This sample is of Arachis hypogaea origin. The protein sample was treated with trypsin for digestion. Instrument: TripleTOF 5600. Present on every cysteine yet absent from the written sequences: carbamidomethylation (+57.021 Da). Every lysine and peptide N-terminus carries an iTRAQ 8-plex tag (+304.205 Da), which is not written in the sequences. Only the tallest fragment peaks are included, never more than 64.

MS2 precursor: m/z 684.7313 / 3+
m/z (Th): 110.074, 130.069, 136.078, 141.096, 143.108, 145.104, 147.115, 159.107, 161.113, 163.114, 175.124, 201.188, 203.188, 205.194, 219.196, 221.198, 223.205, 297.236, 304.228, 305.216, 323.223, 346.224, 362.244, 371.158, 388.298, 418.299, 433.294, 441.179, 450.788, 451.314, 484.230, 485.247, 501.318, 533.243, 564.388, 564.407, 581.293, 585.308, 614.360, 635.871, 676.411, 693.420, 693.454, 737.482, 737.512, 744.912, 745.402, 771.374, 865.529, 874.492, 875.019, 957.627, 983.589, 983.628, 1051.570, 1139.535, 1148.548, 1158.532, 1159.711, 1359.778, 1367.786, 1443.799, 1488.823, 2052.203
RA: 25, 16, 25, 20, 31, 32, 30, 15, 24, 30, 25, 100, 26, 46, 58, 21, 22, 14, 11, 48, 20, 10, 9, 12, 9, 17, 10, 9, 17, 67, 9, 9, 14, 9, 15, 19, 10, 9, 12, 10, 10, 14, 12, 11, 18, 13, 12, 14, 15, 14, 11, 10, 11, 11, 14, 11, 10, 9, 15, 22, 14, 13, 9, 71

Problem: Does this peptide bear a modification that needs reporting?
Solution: No, none.

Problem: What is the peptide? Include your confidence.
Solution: KYTWTAEIK
Confidence: 0.99

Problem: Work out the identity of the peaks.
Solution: y1 = 451.314, imm Y = 136.078, b6 = 1359.778, y2 = 564.407, b1 = 737.512, b2++ = 450.788, y5 = 865.529, b3++ = 501.318, b7++ = 744.912, y3 = 693.454, b3-H2O = 983.628, b5-H2O++ = 635.871, y3-NH3 = 676.411, b7 = 1488.823

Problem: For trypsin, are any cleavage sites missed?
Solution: 1 missed: after K1.